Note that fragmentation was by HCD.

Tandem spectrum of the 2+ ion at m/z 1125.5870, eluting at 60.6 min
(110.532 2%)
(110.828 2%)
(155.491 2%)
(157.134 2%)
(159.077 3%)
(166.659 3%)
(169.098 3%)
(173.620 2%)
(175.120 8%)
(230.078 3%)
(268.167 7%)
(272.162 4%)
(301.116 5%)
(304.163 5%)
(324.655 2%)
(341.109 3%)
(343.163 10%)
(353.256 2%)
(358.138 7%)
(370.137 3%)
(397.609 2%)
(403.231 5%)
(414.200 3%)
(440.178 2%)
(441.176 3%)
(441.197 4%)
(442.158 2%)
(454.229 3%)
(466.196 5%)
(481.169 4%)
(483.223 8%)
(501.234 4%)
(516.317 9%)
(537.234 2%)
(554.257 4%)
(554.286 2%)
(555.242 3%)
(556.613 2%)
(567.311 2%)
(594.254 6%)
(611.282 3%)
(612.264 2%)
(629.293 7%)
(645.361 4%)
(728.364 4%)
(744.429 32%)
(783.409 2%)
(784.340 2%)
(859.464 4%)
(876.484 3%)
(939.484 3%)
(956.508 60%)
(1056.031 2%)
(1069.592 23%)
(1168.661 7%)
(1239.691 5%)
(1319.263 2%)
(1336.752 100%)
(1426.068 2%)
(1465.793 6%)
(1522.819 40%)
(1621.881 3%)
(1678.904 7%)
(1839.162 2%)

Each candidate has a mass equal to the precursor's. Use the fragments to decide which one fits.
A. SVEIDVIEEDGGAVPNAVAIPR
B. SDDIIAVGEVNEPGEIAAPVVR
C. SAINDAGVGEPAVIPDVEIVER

Option C. Matching b and y ions: 1 for A, 1 for B and 21 for C.

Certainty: very high, 99%
Fragment ions:
159.08 b2
169.10 int. PA
175.12 y1
230.08 int. ND
268.17 int. PAV
272.16 b3
301.12 int. NDA
304.16 y2
343.16 int. IND
358.14 int. NDAG
403.23 y3
414.20 int. AIND
483.22 b5-H2O
501.23 b5
516.32 y4
554.26 b6-H2O
554.29 int. PDVEI
555.24 b6-NH3
611.28 b7-H2O
612.26 b7-NH3
629.29 b7
645.36 y5
728.36 b8
744.43 y6
859.46 y7
939.48 y8-NH3
956.51 y8
1069.59 y9
1168.66 y10
1239.69 y11
1336.75 y12
1465.79 y13
1522.82 y14
1621.88 y15
1678.90 y16